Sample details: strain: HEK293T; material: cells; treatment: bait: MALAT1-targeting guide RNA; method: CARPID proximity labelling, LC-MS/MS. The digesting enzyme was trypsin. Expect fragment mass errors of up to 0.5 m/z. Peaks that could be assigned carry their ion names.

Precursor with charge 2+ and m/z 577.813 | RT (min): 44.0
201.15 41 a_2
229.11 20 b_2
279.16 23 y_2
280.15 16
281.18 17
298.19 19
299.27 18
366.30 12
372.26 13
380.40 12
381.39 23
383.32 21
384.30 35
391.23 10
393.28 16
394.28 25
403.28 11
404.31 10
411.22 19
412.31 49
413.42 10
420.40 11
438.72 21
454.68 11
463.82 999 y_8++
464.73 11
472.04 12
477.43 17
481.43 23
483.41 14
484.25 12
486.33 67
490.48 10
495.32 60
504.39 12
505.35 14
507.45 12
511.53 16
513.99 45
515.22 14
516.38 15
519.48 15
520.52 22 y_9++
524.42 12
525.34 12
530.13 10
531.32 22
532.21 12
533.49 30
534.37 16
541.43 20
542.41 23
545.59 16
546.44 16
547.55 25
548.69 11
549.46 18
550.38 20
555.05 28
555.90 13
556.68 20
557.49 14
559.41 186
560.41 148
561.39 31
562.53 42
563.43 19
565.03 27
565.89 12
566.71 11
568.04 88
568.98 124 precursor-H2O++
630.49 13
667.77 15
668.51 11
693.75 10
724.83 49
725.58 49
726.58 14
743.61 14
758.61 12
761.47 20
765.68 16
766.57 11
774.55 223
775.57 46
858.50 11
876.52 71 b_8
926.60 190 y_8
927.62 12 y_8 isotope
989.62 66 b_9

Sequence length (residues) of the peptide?
10 residues long.

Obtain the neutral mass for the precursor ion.
Take the m/z, subtract 1.00728, multiply what remains by 2, and you get 1153.611 Da.

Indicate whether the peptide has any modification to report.
No modification to report.

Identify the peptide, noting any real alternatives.
DIPAQHITLF
Probability: 99%

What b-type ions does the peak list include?
b2, b8 and b9.

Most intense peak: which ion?
Peak m/z 463.82 -> y_8++: the last 8 residues (PAQHITLF), charge 2+.